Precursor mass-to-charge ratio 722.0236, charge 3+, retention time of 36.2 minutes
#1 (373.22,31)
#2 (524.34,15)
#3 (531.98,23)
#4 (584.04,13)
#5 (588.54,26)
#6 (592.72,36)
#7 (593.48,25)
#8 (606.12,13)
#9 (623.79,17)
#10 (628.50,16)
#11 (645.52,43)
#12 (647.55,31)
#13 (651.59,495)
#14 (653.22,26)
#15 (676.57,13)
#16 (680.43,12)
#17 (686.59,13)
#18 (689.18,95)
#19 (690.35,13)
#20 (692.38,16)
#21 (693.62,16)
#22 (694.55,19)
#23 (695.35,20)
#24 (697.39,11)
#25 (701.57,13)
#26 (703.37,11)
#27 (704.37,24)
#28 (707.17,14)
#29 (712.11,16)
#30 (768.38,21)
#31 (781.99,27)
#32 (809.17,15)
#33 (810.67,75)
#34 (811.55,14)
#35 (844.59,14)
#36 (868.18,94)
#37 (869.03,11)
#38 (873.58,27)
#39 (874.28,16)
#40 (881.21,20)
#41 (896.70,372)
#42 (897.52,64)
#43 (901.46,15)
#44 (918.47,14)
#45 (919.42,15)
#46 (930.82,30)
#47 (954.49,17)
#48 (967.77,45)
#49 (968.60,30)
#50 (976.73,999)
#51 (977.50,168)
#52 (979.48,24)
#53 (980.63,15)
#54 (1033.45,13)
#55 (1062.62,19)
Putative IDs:
* VIC(cam)GN(deam)GLRPEIWDEFTTR 90%
Mods: carbamidomethylation on C3 and deamidation on N5
Elemental formula: C95H146N26O30S
Precursor mass error: +3.3 ppm
Explained intensity: 69%
Bonds covered: 9 of 17
Source protein: Medium/long-chain-fatty-acid--CoA ligase FadD6 (fadD6, O05307)
Protein's organism: Mycobacterium tuberculosis
Precursor neutral mass: 2163.049 Da
Matched peaks: 653.22 y5, 768.38 y6, 647.55 y10++, 781.99 y12++, 810.67 y13++, 868.18 y14++, 896.70 y15++, 976.73 y16++, 651.59 y16+++, 689.18 y17+++, 373.22 b3

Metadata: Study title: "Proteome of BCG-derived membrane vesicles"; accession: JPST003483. The biological source of the sample is Mycobacterium tuberculosis variant bovis BCG. Sample conditions: strain: BCG; material: membrane vesicles; extract: SDS-PAGE in-gel tryptic digest. Cleavage enzyme: trypsin. Note that the instrument was LTQ Orbitrap Velos Pro. Fragment m/z values are accurate only to about 0.5.